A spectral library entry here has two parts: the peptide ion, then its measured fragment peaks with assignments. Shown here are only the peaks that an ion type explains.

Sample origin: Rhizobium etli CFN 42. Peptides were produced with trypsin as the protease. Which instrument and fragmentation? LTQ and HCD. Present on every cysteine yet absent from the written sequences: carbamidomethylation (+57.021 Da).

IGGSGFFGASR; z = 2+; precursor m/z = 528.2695
	120.0815;0.08 "immonium F"
	143.1188;0.05 "a2"
	171.1137;0.16 "b2"
	175.1198;0.07 "y1"
	228.1352;0.07 "b3"
	262.1523;0.03 "y2"
	297.1577;0.03 "b4-H2O"
	333.1893;0.03 "y3"
	390.2112;0.21 "y4"
	434.2126;0.03 "y9-H2O^2"
	462.7216;0.02 "y10-H2O^2"
	537.2803;0.29 "y5"
	684.3494;0.10 "y6"
	741.3704;0.26 "y7"
	828.4034;0.13 "y8"
	885.4246;0.34 "y9"
	924.4362;0.06 "y10-H2O"
	942.4465;1.00 "y10"
Confidence: 99%

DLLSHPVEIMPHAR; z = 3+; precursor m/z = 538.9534
	110.0718;0.19 "immonium H"
	175.1196;0.35 "y1"
	201.1240;0.80 "a2"
	229.1192;0.25 "b2"
	240.6385;0.28 "y4^2"
	246.1569;0.23 "y2"
	320.1729;0.11 "int. LSH-H2O"
	338.1836;0.16 "int. LSH"
	480.2691;1.00 "y4"
	525.2821;0.10 "y9^2"
	566.2941;0.11 "b5"
	584.8060;0.11 "y10-H2O^2"
	593.8122;0.10 "y10^2"
	611.3109;0.19 "y5"
	693.8710;0.23 "y12^2"
	724.3942;0.11 "y6"
	853.4370;0.19 "y7"
	891.4590;0.42 "b8"
	1004.5446;0.33 "b9"
	1049.5588;0.60 "y9"
Confidence: 99%

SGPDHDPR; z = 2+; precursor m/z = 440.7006
	110.0720;0.04 "immonium H"
	117.0662;0.01 "a2"
	175.1199;0.10 "y1"
	213.0878;0.02 "int. PD"
	253.0943;0.08 "int. DH"
	254.1624;0.02 "y2-H2O"
	255.1464;0.04 "y2-NH3"
	272.1729;1.00 "y2"
	368.6733;0.02 "y6^2"
	465.1744;0.14 "int. PDHD"
	466.2083;0.01 "a5"
	494.2013;0.03 "b5"
	524.2597;0.02 "y4"
	581.2347;0.01 "a6"
	591.2183;0.06 "b6-H2O"
	609.2291;0.35 "b6"
	639.2867;0.02 "y5"
Confidence: 99%

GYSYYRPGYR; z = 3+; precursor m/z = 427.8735
	136.0764;0.74 "immonium Y"
	158.0928;0.03 "y1-NH3"
	175.1198;0.27 "y1"
	193.0981;0.65 "a2"
	221.0932;0.06 "b2"
	223.1087;0.21 "int. YS-CO"
	251.1038;0.06 "int. YS"
	406.2160;0.17 "y6^2"
	475.2321;0.03 "y4-NH3"
	487.7479;0.19 "y7^2"
	492.2587;0.22 "y4"
	522.2578;0.04 "y8-H2O^2"
	531.2641;1.00 "y8^2"
	570.2698;0.05 "int. SYYR"
	631.3326;0.06 "y5-NH3"
	794.3976;0.14 "y6-NH3"
	859.4120;0.04 "a7"
	887.4041;0.03 "b7"
Confidence: 99%